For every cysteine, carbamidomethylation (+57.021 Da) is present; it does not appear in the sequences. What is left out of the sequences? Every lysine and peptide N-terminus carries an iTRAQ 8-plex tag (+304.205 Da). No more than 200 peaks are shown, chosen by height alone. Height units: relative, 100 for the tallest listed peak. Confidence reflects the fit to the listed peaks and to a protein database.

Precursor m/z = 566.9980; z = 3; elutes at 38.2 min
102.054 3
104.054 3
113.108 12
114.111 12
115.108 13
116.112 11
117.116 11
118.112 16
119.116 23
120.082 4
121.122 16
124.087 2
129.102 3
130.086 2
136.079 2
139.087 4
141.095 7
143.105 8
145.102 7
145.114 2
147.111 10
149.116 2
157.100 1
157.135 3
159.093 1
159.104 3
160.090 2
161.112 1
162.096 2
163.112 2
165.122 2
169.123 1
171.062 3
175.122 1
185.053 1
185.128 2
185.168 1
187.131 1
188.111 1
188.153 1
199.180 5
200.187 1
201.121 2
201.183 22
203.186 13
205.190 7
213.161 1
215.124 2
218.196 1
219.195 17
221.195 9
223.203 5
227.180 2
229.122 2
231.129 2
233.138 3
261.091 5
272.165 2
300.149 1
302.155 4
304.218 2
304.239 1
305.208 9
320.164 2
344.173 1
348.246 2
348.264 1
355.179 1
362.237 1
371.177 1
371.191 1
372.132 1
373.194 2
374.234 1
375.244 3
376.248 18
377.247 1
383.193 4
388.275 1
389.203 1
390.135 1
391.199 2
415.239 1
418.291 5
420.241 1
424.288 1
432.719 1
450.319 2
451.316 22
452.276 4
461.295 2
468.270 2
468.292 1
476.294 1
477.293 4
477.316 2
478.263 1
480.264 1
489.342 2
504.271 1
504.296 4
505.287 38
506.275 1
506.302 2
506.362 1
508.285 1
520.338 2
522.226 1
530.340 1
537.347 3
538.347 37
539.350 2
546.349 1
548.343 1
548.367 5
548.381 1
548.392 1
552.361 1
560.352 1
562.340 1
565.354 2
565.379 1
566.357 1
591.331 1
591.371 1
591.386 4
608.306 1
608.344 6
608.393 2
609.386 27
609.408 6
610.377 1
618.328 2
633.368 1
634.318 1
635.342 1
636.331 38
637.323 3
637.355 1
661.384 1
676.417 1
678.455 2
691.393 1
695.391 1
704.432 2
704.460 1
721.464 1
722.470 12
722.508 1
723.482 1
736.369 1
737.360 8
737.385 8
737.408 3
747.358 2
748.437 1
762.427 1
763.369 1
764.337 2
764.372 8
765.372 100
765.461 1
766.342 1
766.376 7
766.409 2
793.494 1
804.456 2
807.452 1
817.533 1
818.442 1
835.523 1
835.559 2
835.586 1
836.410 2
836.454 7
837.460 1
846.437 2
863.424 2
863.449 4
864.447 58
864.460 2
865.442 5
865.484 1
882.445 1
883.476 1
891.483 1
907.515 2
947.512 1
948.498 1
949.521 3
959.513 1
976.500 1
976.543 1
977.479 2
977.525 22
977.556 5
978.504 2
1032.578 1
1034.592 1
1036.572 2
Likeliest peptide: AEMEVLLASK
Probability: 99%
Modifications: only the fixed ones; Molecular formula: C61[13C]14H131N17[15N]2O22S; Theoretical neutral mass: 1697.9847 Da; Precursor error: -7.4 ppm; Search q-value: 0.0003; Precursor neutral mass: 1697.972 Da
Fragment annotation: Imm-E at 102.054; Imm-M at 104.054; reporter ion at 113.108; reporter ion at 114.111; reporter ion at 115.108; reporter ion at 116.112; reporter ion at 117.116; reporter ion at 118.112; reporter ion at 119.116; reporter ion at 121.122; int. LA-CO at 157.135; int. LA at 185.128; int. EM at 261.091; b1 at 376.248; int. EME at 390.135; y1 at 451.316; a2 at 477.293; b2 at 505.287; y2-H2O at 520.338; y2 at 538.347; y2 isotope at 539.350; y3-H2O at 591.371; y3 at 609.386; b3-H2O at 618.328; b3 at 636.331; y4-H2O at 704.460; y4 at 722.470; b4-H2O at 747.358; b4 at 765.372; b4 isotope at 766.376; y5-H2O at 817.533; y5 at 835.559; b5-H2O at 846.437; b5 at 864.447; b6-H2O at 959.513; b6 at 977.525

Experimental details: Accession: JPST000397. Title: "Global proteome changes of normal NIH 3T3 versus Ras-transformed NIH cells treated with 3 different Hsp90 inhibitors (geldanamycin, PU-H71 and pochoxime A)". Sample species: Mus musculus. Experimental condition: material: cultured fibroblast cells; time: 24 h treatment; medium: DMEM with 10% fetal bovine serum; mixed in run: normal NIH-3T3 and Ras-transformed NIH-3T3 cells treated with vehicle (DMSO), geldanamycin, PU-H71 or pochoxime A. The protease here was trypsin. The instrument used was TripleTOF 5600.